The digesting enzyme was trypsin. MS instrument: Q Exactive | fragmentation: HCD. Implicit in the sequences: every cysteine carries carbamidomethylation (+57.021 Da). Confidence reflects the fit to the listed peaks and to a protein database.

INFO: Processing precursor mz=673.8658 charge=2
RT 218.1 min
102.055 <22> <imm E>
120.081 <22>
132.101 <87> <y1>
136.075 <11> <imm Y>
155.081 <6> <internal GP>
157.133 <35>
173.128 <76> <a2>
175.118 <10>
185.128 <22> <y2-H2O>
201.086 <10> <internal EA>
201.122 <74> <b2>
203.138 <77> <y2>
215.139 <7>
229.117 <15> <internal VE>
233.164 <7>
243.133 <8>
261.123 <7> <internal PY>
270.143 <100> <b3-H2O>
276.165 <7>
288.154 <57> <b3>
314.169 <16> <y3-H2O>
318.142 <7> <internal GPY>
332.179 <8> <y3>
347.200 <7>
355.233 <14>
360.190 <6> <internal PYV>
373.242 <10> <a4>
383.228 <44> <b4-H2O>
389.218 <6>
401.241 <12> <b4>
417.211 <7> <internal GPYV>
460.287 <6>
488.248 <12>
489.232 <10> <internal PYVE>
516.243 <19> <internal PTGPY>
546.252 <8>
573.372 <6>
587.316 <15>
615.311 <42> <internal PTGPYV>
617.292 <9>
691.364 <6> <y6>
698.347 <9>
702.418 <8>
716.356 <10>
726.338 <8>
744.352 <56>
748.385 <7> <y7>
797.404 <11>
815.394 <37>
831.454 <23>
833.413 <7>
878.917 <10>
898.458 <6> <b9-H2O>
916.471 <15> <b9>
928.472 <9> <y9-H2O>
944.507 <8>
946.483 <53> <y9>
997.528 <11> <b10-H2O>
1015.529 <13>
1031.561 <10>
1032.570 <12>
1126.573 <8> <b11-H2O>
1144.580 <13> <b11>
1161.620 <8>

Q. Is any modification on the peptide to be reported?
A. No, none to report.

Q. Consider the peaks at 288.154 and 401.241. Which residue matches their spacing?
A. The match is leucine or isoleucine (L/I): gap 113.087, residue mass 113.084.

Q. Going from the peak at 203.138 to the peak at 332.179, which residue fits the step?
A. Spacing 129.041 -> glutamate (E), residue mass 129.043.

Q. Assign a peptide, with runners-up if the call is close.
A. {"SLSLPTGPYVEAL": 0.99}

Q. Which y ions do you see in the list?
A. y1, y2, y3, y6, y7 and y9.

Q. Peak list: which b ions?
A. b2, b3, b4, b9 and b11.